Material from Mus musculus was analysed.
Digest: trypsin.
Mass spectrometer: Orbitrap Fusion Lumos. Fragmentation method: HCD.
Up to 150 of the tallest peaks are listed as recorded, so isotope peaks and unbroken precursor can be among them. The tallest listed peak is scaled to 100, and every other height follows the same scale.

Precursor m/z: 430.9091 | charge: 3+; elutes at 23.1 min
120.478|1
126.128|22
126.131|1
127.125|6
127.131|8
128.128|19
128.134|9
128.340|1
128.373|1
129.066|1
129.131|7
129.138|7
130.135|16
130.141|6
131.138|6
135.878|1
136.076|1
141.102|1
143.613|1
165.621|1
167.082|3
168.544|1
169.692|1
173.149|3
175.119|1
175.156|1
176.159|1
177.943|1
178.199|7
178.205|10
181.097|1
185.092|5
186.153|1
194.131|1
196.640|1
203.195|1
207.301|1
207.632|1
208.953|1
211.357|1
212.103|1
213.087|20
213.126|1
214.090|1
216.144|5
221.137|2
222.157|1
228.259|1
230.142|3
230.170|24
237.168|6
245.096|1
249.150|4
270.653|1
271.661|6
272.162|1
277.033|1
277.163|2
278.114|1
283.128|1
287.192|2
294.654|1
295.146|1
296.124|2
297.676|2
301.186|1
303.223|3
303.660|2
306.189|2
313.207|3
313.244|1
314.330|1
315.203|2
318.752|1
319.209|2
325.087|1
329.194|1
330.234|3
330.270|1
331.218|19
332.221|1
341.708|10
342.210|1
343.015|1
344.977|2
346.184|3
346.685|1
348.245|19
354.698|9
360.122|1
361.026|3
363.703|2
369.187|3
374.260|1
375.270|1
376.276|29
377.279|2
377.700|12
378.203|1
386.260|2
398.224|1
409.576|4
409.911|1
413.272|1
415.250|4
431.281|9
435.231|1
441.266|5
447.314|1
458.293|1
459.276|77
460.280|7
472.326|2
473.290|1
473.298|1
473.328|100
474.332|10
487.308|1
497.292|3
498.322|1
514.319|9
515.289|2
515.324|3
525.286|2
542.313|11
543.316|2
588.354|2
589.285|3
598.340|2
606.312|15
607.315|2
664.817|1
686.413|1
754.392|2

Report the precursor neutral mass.
1289.705 Da, obtained as 3 × (m/z − 1.00728).

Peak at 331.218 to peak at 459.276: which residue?
The gap amounts to 128.058; the matching residue is glutamine (Q) at residue mass 128.059.

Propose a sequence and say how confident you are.
  [+229.1629]-TQM[+15.9949]PDPK[+229.1629] 99%

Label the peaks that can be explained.
reporter ion at 126.128, reporter ion at 126.131, reporter ion at 127.125, reporter ion at 127.131, reporter ion at 128.128, reporter ion at 128.134, reporter ion at 129.131, reporter ion at 129.138, reporter ion at 130.135, reporter ion at 130.141, reporter ion at 131.138, int. PD-CO at 185.092, int. PD at 213.087, int. PD+i at 214.090, cleaved tag at 230.170, y2^2 at 237.168, int. M[+15.9949]P at 245.096, a1 at 303.223, b1 at 331.218, b1+i at 332.221, int. M[+15.9949]PD at 360.122, y1 at 376.276, y1+i at 377.279, prec-CH4SO^3 at 409.576, prec-CH4SO^3+i at 409.911, b2-H2O at 441.266, b2 at 459.276, b2+i at 460.280, y2 at 473.328, y2+i at 474.332, b3-CH4SO at 542.313, b3-CH4SO+i at 543.316, y3 at 588.354, b3-NH3 at 589.285, b3 at 606.312, b3+i at 607.315, b5-CH4SO at 754.392

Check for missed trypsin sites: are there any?
No missed cleavages.

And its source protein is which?
Zinc finger protein 706 (Znf706, Q9D115), residues 46 to 52.